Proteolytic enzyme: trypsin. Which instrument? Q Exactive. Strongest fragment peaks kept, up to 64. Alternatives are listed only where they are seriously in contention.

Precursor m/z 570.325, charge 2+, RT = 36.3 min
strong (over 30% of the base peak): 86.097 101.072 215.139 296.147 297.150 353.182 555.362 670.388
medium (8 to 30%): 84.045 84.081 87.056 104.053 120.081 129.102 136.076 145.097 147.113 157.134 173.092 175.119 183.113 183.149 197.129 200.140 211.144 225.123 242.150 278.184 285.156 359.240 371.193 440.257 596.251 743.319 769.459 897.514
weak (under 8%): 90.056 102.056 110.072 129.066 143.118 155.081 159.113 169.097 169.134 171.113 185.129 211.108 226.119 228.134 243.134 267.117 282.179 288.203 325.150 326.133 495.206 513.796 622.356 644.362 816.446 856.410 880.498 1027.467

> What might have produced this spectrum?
{"ELQVDPVALR": "99%"}

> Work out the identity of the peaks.
y1+: 175.119
y2+: 288.203
y3+: 359.240
y5+: 555.362
y5++: 278.184
y6+: 670.388
y7+: 769.459
y8+: 897.514
b2+: 243.134
b3+: 371.193
y8-NH3+: 880.498
y8-H2O++: 440.257
b2-H2O+: 225.123
b3-H2O+: 353.182
a1+: 102.056
a2+: 215.139
internal VA-CO: 143.118
internal AL-CO: 157.134
internal PV-CO: 169.134
internal VA: 171.113
internal AL: 185.129
internal PV: 197.129
internal QV-CO: 200.140
internal QV: 228.134
internal LQ: 242.150
immonium E-H2O: 84.045
immonium L/I: 86.097
immonium Q: 101.072